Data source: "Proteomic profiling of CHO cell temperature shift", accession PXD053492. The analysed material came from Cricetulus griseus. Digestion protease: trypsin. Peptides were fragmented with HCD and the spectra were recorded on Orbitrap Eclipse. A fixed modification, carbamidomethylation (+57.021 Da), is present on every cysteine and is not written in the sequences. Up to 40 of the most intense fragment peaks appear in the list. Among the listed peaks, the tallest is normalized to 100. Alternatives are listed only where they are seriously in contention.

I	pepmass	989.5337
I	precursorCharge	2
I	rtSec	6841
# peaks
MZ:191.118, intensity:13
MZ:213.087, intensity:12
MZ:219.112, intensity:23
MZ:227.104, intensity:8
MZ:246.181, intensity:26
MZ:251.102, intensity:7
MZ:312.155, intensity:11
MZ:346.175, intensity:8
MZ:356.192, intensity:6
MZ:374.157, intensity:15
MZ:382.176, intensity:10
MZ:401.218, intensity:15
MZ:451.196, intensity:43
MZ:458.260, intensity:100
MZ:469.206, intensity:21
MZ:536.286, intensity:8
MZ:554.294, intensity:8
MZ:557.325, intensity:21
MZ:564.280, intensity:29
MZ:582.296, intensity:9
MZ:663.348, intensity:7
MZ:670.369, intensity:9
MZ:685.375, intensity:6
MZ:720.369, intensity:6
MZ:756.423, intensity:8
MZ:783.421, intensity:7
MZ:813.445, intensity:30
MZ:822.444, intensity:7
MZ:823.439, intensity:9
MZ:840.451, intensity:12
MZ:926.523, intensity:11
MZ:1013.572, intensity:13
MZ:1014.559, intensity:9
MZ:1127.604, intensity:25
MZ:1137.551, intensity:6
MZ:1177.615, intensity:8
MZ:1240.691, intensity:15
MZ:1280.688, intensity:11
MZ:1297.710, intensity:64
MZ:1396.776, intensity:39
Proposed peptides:
1. AFYSIVGLNSLGAQVPDVK (99%)
Mods: none | Elemental formula: C91H144N22O27 | Error: -2.2 ppm | Matched intensity: 80% | Bonds covered: 13 of 18 | Residues the ladder does not order: A1-F2, N9-S10, A13-Q14, P16-D17, V18-K19
Interpreted peaks:
a2: 191.12
PD internal: 213.09
b2: 219.11
y2: 246.18
YS internal: 251.10
VPD internal: 312.16
GAQV internal: 356.19
b3: 382.18
b4-18: 451.20
y4: 458.26
b4: 469.21
a5: 554.29
y5: 557.33
b5-18: 564.28
b5: 582.30
b6-18: 663.35
b7-18: 720.37
y7: 756.42
y8: 813.45
y9: 926.52
y11: 1127.60
y12: 1240.69
y13-17: 1280.69
y13: 1297.71
y14: 1396.78